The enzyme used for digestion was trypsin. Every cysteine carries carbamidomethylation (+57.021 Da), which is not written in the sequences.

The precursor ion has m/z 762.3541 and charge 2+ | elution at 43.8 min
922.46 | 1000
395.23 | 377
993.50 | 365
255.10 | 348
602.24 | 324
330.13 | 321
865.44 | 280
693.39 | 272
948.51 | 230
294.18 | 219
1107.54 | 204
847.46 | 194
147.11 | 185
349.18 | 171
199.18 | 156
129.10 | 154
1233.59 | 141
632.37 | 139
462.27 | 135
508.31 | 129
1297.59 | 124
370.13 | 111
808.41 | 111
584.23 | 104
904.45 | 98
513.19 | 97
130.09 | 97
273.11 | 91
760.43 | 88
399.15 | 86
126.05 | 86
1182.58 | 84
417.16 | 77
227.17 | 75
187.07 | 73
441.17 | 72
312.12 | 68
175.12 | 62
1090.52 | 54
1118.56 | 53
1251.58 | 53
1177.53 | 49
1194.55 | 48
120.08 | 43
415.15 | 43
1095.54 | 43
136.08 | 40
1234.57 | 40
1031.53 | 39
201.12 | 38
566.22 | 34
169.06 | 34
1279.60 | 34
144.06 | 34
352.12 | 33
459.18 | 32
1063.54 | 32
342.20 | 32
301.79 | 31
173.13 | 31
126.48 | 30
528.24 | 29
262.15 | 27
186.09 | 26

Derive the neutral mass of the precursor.
Computed: 1522.694 Da. Method: (m/z − 1.00728) × 2.

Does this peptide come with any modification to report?
Yes - acetylation on the N-terminus.

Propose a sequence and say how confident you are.
1. [+42.0106]-TEGSNAGGDGQITFK | confident

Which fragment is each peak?
y1 = 147.11 | y2 = 294.18 | y3 = 395.23 | y4 = 508.31 | y6 = 693.39 | y7 = 808.41 | y8 = 865.44 | y9 = 922.46 | y10 = 993.50 | y11 = 1107.54 | y13 = 1251.58 | b1 = 144.06 | b2 = 273.11 | b3 = 330.13 | b4 = 417.16 | b6 = 602.24 | y1-H2O = 129.10 | y1-NH3 = 130.09 | y9-H2O = 904.45 | y11-NH3 = 1090.52 | y12-NH3 = 1177.53 | y13-H2O = 1233.59 | y13-NH3 = 1234.57 | b2-H2O = 255.10 | b3-H2O = 312.12 | b4-H2O = 399.15 | b5-H2O = 513.19 | b6-H2O = 584.23 | internal-EG-H2O = 169.06 | internal-NA = 186.09 | internal-EG = 187.07 | Imm-F = 120.08

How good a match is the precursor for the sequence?
The computed m/z is 762.3523; the error is therefore +2.4 ppm.

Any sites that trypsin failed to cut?
Zero missed sites.

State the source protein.
Deubiquitination-protection protein dph1 (SMACR_00410, A0A8S8ZWH7), residues 2 to 16.